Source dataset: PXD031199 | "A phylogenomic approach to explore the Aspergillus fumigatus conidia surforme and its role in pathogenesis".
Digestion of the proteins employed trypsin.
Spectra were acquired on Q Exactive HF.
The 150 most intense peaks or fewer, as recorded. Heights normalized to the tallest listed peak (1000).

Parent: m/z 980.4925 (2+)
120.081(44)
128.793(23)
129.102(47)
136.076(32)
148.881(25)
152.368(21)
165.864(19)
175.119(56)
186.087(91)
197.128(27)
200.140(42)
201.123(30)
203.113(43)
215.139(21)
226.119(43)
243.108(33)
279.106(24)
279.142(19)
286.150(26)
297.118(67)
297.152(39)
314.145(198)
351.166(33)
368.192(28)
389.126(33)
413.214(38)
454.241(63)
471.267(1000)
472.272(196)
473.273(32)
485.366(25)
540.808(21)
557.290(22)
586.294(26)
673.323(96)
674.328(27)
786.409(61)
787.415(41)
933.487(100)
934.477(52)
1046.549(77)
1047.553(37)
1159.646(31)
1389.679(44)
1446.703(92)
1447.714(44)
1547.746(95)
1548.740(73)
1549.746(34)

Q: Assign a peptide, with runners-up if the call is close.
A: ANQVTGDDILFLSDPQAR, very strong, 99%

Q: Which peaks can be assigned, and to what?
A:
| m/z | ion |
|---|---|
| 120.08 | imm(F) |
| 175.12 | y1 |
| 186.09 | b2 |
| 201.12 | int(VT) |
| 226.12 | int(PQ) |
| 243.11 | int(NQ) |
| 286.15 | a3 |
| 297.12 | b3-NH3 |
| 297.15 | int(PQA) |
| 314.15 | b3 |
| 413.21 | b4 |
| 454.24 | y4-NH3 |
| 471.27 | y4 |
| 472.27 | y4+i |
| 473.27 | y4+2i |
| 586.29 | y5 |
| 673.32 | y6 |
| 674.33 | y6+i |
| 786.41 | y7 |
| 787.42 | y7+i |
| 933.49 | y8 |
| 1046.55 | y9 |
| 1047.55 | y9+i |
| 1159.65 | y10 |
| 1446.70 | y13 |
| 1447.71 | y13+i |
| 1547.75 | y14 |
| 1548.74 | y14+i |
| 1549.75 | y14+2i |